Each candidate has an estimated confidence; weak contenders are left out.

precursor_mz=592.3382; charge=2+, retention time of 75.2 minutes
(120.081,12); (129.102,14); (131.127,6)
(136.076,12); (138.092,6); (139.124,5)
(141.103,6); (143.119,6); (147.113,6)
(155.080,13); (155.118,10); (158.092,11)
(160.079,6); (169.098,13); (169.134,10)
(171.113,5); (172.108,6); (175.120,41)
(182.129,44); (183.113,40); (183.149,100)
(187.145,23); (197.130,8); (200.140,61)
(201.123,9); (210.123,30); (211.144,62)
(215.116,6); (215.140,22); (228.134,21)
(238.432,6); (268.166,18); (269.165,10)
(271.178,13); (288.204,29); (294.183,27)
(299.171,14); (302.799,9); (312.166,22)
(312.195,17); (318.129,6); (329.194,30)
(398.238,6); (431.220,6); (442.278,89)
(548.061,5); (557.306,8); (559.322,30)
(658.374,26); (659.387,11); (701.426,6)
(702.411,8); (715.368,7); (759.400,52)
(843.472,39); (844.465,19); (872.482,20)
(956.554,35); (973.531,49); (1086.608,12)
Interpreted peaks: 175.120 [y1 +R], 329.194 [y3 +PG], 442.278 [y4 +L], 557.306 [y5 +D], 759.400 [y7 +TT], 872.482 [y8 +I], 973.531 [y9 +T], 1086.608 [y10 +L], 211.144 [b2 +PL], 312.195 [b3 +T], 158.092 [y1-NH3], 215.116 [y2-NH3], 312.166 [y3-NH3], 294.183 [b3-H2O], 183.149 [a2], 155.080 [internal PG], 187.145 [internal LT-CO], 197.130 [internal LT-H2O], 215.140 [internal LT], 268.166 [internal LPG], 318.129 [internal TTD]
Putative peptide: PLTITTDLPGR
Est. probability: 0.99
Formula: C52H90N14O17; Precursor error: +0.9 ppm; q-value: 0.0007; Source protein: Multidrug efflux protein (acrA, B4EU70); Stretches of unproven order: P9-G10

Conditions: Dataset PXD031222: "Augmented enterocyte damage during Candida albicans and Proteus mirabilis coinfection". Species listed for the study: Candida albicans and Proteus mirabilis HI4320. Recorded for this sample: strain: HI4320; medium: KBM cell culture medium; treatment: none (unconditioned medium); time: 5 h. The sample was digested using trypsin. Analysis was carried out on Q Exactive HF.